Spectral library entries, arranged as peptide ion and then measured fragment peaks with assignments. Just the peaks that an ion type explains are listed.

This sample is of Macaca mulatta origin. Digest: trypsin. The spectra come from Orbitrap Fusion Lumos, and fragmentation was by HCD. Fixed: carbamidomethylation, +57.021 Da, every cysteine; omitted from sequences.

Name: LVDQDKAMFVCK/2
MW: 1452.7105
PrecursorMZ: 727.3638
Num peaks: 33
129.102 19 y1-H2O
130.086 10 y1-NH3
133.043 14 imm(C(cam))
147.113 21 y1
185.165 81 a2
213.160 29 b2
244.093 11 int DQ
289.134 13 y2-H2O
290.118 8 y2-NH3
307.144 100 y2
328.188 14 b3
350.155 6 int AMF
359.122 10 int DQD
406.213 23 y3
553.282 23 y4
554.770 7 y9-H2O++
555.263 13 y9-NH3++
571.273 7 b5
621.289 41 y10++
670.823 17 y11++
684.324 18 y5
752.399 7 b7-H2O
755.360 32 y6
770.407 14 b7
883.453 22 y7
901.445 17 b8
998.479 28 y8
1048.515 18 b9
1109.516 8 y9-NH3
1126.538 11 y9
1147.579 16 b10
1224.545 8 y10-NH3
1241.567 56 y10
Confidence: confident, 99%